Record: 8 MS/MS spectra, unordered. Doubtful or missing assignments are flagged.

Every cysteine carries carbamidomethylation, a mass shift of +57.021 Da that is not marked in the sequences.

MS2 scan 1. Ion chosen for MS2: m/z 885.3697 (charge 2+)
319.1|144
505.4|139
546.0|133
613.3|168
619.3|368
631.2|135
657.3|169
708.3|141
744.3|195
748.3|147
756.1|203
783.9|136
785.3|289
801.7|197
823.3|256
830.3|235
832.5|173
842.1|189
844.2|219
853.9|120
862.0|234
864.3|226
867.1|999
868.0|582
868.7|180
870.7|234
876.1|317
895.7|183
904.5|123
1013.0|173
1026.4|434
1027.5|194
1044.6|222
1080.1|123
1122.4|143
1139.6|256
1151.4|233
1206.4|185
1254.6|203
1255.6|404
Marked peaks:
- 319.1: y3
- 505.4: y5
- 619.3: y6
- 748.3: y7
- 1026.4: y9
- 1139.6: y10
- 1254.6: y11
- 785.3: y14²⁺
- 631.2: b6
- 744.3: b7
- 1151.4: b10
- 613.3: b6-H2O
- 876.1: p-H2O²⁺
- 1027.5: y9 iso1
Best hit: ISEGEDLMM[+15.9949]ENADSGR [0.85]; else ISEGEDLM[+15.9949]MENADSGR [0.10]

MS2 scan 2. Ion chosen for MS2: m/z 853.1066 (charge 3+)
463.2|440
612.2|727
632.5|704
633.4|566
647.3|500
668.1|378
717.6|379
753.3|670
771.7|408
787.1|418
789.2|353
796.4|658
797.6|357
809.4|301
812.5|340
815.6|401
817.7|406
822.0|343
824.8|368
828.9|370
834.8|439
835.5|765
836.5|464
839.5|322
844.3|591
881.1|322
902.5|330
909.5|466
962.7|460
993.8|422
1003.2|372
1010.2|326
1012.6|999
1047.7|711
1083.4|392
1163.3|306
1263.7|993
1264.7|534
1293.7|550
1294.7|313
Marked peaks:
- 463.2: y4
- 796.4: y7
- 909.5: y8
- 1263.7: y12
- 632.5: y12²⁺
- 668.1: y13²⁺
- 993.8: y20²⁺
- 612.2: b12²⁺
- 1293.7: b13
- 647.3: b13²⁺
- 881.1: b18²⁺
- 962.7: b19²⁺
- 1047.7: b21²⁺
- 1083.4: b22²⁺
- 1163.3: b23²⁺
- 1264.7: y12 iso1
- 1294.7: b13 iso1
Best hit: DREVAAPNGQAIAPGSILYVAACGR isolated at M+1 [0.85]

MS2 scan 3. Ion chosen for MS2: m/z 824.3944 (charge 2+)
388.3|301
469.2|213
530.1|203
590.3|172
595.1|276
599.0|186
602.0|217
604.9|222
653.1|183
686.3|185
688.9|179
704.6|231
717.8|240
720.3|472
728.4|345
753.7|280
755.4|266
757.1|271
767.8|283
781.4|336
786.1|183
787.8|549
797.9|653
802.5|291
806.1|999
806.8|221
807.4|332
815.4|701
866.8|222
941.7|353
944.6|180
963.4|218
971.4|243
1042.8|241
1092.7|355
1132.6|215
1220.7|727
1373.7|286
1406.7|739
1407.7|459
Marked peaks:
- 388.3: y4
- 590.3: y6
- 963.4: y10
- 1092.7: y11
- 1220.7: y12
- 1406.7: y14
- 1373.7: b13
- 602.0: y12-H2O²⁺
- 781.4: b7-H2O
- 815.4: p-H2O²⁺
- 1407.7: y14 iso1
Best hit: LQSVQENSN[+0.9840]GSDIAGK [0.80]; else LQSVQEN[+0.9840]SNGSDIAGK [0.15]

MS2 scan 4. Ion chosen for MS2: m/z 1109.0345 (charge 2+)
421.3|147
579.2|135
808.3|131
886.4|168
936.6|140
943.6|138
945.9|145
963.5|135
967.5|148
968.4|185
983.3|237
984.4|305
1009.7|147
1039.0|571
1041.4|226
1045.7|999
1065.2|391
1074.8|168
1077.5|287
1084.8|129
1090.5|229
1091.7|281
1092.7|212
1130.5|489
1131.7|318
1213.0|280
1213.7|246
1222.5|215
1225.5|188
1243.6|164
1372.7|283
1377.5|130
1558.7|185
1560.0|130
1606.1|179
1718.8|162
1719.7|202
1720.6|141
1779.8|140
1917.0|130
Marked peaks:
- 983.3: y8
- 1130.5: y9
- 1243.6: y10
- 1372.7: y11
- 1558.7: y12
- 1718.8: y13
- 1009.7: y16²⁺
- 421.3: y3-H2O
- 579.2: y5-H2O
- 1225.5: y10-H2O
- 1719.7: y13 iso1
Best hit: VVSLVCWELFEEQSAEYK isolated at M+1 [0.90]

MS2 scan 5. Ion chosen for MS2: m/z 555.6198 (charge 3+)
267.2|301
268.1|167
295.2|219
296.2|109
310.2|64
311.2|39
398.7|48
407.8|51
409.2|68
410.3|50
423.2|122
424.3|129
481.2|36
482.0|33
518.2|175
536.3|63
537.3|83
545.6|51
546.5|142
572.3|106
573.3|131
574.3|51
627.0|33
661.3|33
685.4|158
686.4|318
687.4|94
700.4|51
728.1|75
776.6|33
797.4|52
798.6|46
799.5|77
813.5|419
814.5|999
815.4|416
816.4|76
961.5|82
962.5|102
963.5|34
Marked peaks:
- 661.3: y5
- 545.6: y9²⁺
- 627.0: y10²⁺
- 728.1: y12²⁺
- 776.6: y13²⁺
- 518.2: y13³⁺
- 546.5: b10²⁺
- 536.3: y9-H2O²⁺
- 295.2: y2-NH3 or b3-NH3
Best hit: LPTTYPAFLSDFHR [0.70]

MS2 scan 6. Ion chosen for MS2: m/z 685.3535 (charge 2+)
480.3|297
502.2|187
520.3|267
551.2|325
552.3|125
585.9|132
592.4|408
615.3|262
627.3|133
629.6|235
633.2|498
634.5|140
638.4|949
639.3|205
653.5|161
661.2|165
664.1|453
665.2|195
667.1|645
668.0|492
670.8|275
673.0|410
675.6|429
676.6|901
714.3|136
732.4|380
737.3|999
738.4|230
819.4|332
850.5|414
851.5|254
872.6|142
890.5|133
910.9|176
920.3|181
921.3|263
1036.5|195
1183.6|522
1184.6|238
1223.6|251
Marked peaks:
- 480.3: y4
- 551.2: y5
- 638.4: y6
- 737.3: y7
- 850.5: y8
- 1036.5: y10
- 1183.6: y11
- 592.4: y11²⁺
- 520.3: b5
- 633.2: b6
- 732.4: b7
- 819.4: b8
- 890.5: b9
- 1223.6: b12
- 502.2: b5-H2O
- 615.3: b6-H2O
- 714.3: b7-H2O
- 676.6: p-H2O²⁺
- 552.3: y5 iso1
- 639.3: y6 iso1
- 738.4: y7 iso1
- 851.5: y8 iso1
- 1184.6: y11 iso1
Best hit: SVFDAIVSADAFK [0.99]

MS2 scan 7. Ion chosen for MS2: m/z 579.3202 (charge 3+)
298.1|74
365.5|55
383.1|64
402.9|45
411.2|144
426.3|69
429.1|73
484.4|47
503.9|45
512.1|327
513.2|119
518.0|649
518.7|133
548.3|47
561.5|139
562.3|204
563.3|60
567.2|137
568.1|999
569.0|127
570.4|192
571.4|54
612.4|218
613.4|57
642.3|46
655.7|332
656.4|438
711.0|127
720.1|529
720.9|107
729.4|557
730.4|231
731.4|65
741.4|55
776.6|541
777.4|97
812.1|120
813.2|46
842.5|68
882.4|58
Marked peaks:
- 642.3: y6
- 741.4: y7
- 484.4: y9²⁺
- 612.4: y13²⁺
- 655.7: y14²⁺
- 720.1: y15²⁺
- 776.6: y16²⁺
- 518.0: y16³⁺
- 812.1: y17²⁺
- 298.1: b3
- 426.3: b4
- 570.4: b6
- 882.4: b10
- 503.9: y10-H2O²⁺
- 711.0: y15-H2O²⁺
- 571.4: b6 iso1
Best hit: LAIQSGAAGIIVSN[+0.9840]HGAR [0.90]

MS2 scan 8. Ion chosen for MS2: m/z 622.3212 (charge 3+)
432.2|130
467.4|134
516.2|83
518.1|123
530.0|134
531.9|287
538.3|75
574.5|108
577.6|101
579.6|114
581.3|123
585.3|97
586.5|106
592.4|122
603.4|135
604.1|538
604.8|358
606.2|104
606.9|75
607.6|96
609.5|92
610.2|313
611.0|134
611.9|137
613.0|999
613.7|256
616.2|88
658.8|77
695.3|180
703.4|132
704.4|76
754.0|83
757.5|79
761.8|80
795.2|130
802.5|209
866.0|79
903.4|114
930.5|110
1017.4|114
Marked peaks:
- 432.2: y4
- 604.1: y6
- 703.4: y7
- 802.5: y8
- 930.5: y9
- 761.8: y14²⁺
- 603.4: b5
- 581.3: b10²⁺
- 516.2: b14³⁺
- 866.0: y16-H2O²⁺
- 585.3: b5-H2O
- 531.9: b9²⁺ or y15³⁺
- 616.2: p-H2O³⁺
- 704.4: y7 iso1
Best hit: DRAPYPPHQVVGDLSGR isolated at M+1 [0.90]

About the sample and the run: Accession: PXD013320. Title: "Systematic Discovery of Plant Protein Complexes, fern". Taxonomy: Ceratopteris richardii. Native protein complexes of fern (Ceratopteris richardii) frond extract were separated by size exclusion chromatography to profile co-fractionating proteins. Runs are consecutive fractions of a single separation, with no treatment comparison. The digestion used trypsin. Instrument used: Orbitrap Fusion. Low-resolution MS/MS; allow 0.5 m/z on fragment masses.